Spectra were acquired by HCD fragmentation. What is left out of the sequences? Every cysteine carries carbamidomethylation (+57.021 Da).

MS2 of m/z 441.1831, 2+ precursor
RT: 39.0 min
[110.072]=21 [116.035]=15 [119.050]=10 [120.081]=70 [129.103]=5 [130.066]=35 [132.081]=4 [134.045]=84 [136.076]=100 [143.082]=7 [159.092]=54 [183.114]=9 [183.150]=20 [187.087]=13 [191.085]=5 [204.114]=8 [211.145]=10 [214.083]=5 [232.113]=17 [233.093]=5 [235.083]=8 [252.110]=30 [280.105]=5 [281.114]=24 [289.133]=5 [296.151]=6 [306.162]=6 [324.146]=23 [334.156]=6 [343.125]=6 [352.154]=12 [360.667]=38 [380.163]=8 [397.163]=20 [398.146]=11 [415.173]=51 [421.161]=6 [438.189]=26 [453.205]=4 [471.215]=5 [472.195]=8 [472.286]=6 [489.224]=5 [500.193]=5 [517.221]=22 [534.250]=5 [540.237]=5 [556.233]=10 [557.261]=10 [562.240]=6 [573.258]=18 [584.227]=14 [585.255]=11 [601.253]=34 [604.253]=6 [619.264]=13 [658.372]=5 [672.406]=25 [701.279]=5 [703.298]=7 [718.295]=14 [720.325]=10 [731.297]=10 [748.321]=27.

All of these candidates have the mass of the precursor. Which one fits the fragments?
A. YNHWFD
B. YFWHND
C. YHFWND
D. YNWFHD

A (YNHWFD). Matched b and y ions per candidate: 7 for A, 3 for B, 3 for C and 4 for D.

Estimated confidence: high, 95%
What each peak is:
134.045,y_1
281.114,y_2
604.253,y_4
718.295,y_5
415.173,b_3
601.253,b_4
748.321,b_5
116.035,y_1-18
397.163,b_3-18
398.146,b_3-17
584.227,b_4-17
731.297,b_5-17
573.258,a_4
720.325,a_5
252.110,int. NH
296.151,int. HW-28
306.162,int. WF-28
324.146,int. HW
334.156,int. WF
438.189,int. NHW
471.215,int. HWF
585.255,int. NHWF
110.072,Imm-H
120.081,Imm-F
136.076,Imm-Y
159.092,Imm-W